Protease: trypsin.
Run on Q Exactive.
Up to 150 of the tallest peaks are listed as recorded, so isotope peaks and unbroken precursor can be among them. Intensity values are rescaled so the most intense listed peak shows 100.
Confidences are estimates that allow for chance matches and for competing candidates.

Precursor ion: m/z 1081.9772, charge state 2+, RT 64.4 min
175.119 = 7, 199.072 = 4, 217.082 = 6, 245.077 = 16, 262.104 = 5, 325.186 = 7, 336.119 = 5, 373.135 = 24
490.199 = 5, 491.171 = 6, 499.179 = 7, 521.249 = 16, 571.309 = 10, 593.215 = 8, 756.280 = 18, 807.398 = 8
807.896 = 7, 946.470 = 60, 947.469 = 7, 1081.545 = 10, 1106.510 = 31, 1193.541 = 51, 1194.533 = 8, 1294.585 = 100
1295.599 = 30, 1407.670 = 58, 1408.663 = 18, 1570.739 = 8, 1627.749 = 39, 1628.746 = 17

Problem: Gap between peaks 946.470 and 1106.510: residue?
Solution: The gap is 160.040, which matches cysteine (C) with carbamidomethylation, residue mass 160.031.

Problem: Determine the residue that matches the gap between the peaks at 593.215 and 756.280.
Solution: Delta = 163.065; match: tyrosine (Y) (residue mass 163.063).

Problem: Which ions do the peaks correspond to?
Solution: y1 at 175.119, y5 at 521.249, y9 at 946.470, y10 at 1106.510, y11 at 1193.541, y12 at 1294.585, y13 at 1407.670, y14 at 1570.739, y15 at 1627.749, b2 at 245.077, b3 at 373.135, b5 at 593.215, b6 at 756.280, a2 at 217.082, y9 iso1 at 947.469, y12 iso1 at 1295.599, y13 iso1 at 1408.663, y15 iso1 at 1628.746

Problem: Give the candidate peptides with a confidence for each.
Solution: DEQYGYITSC[Carbamidomethyl]PTNLGTGMR - 0.99

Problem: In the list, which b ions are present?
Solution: b2, b3, b5 and b6.